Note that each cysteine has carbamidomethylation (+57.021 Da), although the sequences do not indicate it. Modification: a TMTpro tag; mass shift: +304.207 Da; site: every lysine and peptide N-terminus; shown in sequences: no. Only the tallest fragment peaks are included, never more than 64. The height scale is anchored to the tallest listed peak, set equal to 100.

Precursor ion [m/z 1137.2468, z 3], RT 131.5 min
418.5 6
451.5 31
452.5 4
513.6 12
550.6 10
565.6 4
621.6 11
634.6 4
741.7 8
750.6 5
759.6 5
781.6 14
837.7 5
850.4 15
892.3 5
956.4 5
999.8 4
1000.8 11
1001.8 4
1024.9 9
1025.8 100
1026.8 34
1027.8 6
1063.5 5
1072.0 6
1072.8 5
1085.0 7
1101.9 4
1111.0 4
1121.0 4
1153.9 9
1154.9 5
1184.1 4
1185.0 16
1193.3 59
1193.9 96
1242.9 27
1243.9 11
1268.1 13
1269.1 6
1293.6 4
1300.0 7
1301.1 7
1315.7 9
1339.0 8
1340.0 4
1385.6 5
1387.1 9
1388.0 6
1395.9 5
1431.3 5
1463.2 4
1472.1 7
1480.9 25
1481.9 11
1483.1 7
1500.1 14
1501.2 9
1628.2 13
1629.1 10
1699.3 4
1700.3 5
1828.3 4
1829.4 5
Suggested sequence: IAFNSYELGSLQAEDEANQPFCAVK, probability 0.99
Modified residues: only the fixed ones
Elemental formula: C139[13C]14H235N33[15N]4O48S
Theoretical neutral mass: 3408.7157 Da
Precursor error: +0.8 ppm
Share of listed intensity explained: 66%
Backbone bonds with an ion: 19 of 24
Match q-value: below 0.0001
Protein match: Protein kinase C delta type (PRKCD, Q05655)
Protein positions: 7-31
Peak annotations:
418.5 b1
451.5 y1
452.5 y1 13C
513.6 y6 2+
550.6 y2
621.6 y3
634.6 y8 2+
750.6 b4
781.6 y4
837.7 b5
850.4 b13 2+
892.3 y13 2+
956.4 y14 2+
1000.8 b6
1001.8 b6 13C
1025.8 y6
1026.8 y6 13C
1063.5 b17-H2O 2+
1085.0 y17 2+
1153.9 y7
1154.9 y7 13C
1193.3 b19 2+
1242.9 b8
1243.9 b8 13C
1268.1 y8
1269.1 y8 13C
1300.0 b9
1339.0 y9
1340.0 y9 13C
1387.1 b10
1483.1 b11-NH3
1500.1 b11
1501.2 b11 13C
1628.2 b12
1629.1 b12 13C
1699.3 b13
1700.3 b13 13C
1828.3 b14
1829.4 b14 13C

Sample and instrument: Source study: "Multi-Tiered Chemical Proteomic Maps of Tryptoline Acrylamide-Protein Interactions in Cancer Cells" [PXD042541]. The sample was prepared from Homo sapiens. The sample: strain: Ramos; material: cells. The sample was digested using trypsin. Fragmentation by CID. Fragment tolerance: 0.5 m/z.